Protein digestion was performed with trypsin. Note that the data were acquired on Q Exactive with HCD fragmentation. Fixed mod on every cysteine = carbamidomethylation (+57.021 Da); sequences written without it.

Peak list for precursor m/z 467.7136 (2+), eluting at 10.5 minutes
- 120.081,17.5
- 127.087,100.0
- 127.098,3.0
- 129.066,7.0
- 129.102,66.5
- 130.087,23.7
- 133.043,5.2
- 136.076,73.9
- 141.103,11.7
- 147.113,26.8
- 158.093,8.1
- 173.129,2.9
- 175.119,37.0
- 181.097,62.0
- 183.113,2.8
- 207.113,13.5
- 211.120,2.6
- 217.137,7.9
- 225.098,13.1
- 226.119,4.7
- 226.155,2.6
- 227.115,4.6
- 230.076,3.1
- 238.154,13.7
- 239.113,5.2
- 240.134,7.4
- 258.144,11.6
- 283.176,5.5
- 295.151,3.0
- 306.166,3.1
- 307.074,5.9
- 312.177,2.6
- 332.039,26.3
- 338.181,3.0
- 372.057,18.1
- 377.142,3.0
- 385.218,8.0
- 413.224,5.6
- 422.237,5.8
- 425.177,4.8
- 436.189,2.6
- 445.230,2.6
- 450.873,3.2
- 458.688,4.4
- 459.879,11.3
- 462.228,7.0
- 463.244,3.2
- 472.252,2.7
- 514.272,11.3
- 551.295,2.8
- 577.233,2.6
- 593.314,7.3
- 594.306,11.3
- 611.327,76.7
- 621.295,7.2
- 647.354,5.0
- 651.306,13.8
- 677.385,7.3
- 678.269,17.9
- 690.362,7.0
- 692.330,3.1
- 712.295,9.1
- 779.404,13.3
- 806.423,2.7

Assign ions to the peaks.
y1 +R = 175.119, y2 +H = 312.177, y3 +T = 413.224, y4 +T = 514.272, y5 +P = 611.327, y5++ = 306.166, y1-NH3 = 158.093, y2-NH3 = 295.151, y5-H2O = 593.314, Imm-C(cam) = 133.043, Imm-Y = 136.076

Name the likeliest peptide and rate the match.
YCPTTHR - 0.99

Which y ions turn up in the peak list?
y1, y2, y3, y4 and y5.

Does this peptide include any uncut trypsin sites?
There are none.

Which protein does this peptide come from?
Lactosylceramide 4-alpha-galactosyltransferase (A4galt, Q67BJ4), residues 347 to 353.